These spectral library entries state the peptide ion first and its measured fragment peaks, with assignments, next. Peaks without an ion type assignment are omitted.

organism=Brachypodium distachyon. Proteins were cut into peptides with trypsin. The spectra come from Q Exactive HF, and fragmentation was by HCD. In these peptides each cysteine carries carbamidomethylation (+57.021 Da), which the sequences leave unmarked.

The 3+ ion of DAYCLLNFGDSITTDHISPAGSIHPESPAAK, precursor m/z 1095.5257
110.072; 14 <immonium H>
129.102; 20 <y1-H2O>
133.043; 19 <immonium C(cam)>
136.076; 100 <immonium Y>
147.113; 14 <y1>
187.071; 15 <b2>
246.127; 22 <int(CL-CO)>
274.122; 20 <int(CL)>
324.100; 18 <int(YC)>
350.134; 42 <b3>
386.241; 29 <y4>
387.206; 10 <int(CLL)>
473.272; 22 <y5>
510.165; 38 <b4>
595.252; 17 <a5>
623.249; 34 <b5>
674.842; 10 <y14++>
699.367; 85 <y7>
708.339; 9 <a6>
736.330; 13 <b6>
818.416; 11 <y8-H2O>
836.426; 24 <y8>
958.476; 10 <y19++>
997.443; 13 <b8>
1058.539; 15 <y21++>
1093.554; 12 <y11>
1144.571; 39 <y23++>
1218.108; 17 <y24++>
1261.663; 39 <y13>
1266.601; 10 <y25-NH3++>
1275.117; 47 <y25++>
1331.664; 28 <y26++>
1348.693; 38 <y14>
1388.205; 14 <y27++>
1598.821; 15 <y16>
Match confidence: 0.99

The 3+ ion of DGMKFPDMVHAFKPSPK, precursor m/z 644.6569
110.072; 39 <immonium H>
120.081; 9 <immonium F>
129.102; 100 <y1-H2O>
130.086; 6 <y1-NH3>
145.061; 4 <a2>
147.113; 12 <y1>
173.056; 6 <b2>
226.155; 10 <y2-H2O>
244.165; 22 <y2>
428.249; 12 <y4>
432.189; 6 <b4>
456.259; 11 <y8++>
571.311; 5 <y10++>
579.255; 11 <b5>
677.350; 11 <y12++>
703.410; 12 <y6>
774.447; 15 <y7>
911.499; 9 <y8>
1021.440; 6 <b9>
Match confidence: 0.99